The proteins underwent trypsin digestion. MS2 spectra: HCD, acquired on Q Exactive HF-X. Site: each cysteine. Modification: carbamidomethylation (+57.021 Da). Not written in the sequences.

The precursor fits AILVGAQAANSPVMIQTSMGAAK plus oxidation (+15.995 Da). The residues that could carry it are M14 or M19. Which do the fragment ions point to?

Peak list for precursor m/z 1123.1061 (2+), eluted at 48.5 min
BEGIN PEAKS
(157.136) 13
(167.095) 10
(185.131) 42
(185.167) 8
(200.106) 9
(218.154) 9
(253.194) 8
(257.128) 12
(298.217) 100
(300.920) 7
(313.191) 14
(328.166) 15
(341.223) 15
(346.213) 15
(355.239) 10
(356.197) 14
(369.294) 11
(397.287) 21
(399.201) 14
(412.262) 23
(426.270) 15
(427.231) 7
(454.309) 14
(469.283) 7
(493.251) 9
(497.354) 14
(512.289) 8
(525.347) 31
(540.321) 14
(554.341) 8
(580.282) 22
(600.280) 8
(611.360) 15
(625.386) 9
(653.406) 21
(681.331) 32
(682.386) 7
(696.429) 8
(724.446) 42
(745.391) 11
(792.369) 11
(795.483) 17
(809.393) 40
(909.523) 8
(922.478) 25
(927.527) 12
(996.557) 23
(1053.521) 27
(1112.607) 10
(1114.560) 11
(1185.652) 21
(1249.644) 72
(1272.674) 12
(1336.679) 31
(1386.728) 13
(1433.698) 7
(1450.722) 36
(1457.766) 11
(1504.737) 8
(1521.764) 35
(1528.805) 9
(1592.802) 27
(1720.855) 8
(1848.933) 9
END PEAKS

With the modification on M19 there is a fit to y7 at 681.331, y8 at 809.393 and y9 at 922.478; with it on M14 there is not. M19 is the modified position, so the peptide reads AILVGAQAANSPVMIQTSM(+15.99)GAAK.

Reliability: very strong
Marked peaks:
* 157.14 = a2
* 185.13 = b2
* 200.11 = int. AQ
* 218.15 = y2
* 257.13 = int. GAQ
* 298.22 = b3
* 328.17 = int. GAQA
* 341.22 = int. LVGA
* 346.21 = y4
* 356.20 = int. VGAQ
* 397.29 = b4
* 454.31 = b5
* 493.25 = y5
* 497.35 = a6
* 525.35 = b6
* 580.28 = y6
* 653.41 = b7
* 681.33 = y7
* 724.45 = b8
* 745.39 = y8-CH4SO
* 792.37 = y8-NH3
* 795.48 = b9
* 809.39 = y8
* 909.52 = b10
* 922.48 = y9
* 996.56 = b11
* 1053.52 = y10
* 1185.65 = y12-CH4SO
* 1249.64 = y12
* 1272.67 = y13-CH4SO
* 1336.68 = y13
* 1386.73 = y14-CH4SO
* 1433.70 = y14-NH3
* 1450.72 = y14
* 1457.77 = y15-CH4SO
* 1504.74 = y15-NH3
* 1521.76 = y15
* 1528.81 = y16-CH4SO
* 1592.80 = y16
* 1720.86 = y17
* 1848.93 = y19